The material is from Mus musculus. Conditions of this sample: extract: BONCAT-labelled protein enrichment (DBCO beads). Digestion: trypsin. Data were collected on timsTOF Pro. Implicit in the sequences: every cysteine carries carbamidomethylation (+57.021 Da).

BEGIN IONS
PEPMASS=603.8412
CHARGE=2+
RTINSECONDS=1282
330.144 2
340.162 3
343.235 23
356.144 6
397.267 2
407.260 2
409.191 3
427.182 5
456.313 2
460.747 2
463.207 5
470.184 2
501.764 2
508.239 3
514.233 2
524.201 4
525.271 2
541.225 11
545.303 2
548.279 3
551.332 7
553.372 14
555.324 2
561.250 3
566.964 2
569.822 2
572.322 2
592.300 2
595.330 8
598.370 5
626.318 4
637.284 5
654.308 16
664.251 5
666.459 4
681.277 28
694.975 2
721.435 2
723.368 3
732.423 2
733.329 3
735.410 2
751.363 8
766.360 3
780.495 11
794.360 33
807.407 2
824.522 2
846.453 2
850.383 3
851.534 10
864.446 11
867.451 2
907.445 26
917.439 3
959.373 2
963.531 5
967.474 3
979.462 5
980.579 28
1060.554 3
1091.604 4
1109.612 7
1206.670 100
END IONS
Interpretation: PEEANIPIPVK, secure
Share of listed intensity explained: 60%
From protein: Peptidyl-glycine alpha-amidating monooxygenase (Pam, P97467)
Taxon: Mus musculus
Precursor neutral mass: 1205.668 Da
Specificity: one end was not made by the enzyme
Assignments:
1206.670,precursor
980.579,y9
343.235,y3
654.308,b6
553.372,y5
780.495,y7
541.225,b5
864.446,b8
851.534,y8
751.363,b7
595.330,precursor-NH3²⁺
1109.612,y10
356.144,b3
427.182,b4
637.284,b6-NH3
1091.604,y10-H2O
626.318,a6
666.459,y6
524.201,b5-NH3
723.368,a7
1060.554,b10
555.324,y10²⁺
456.313,y4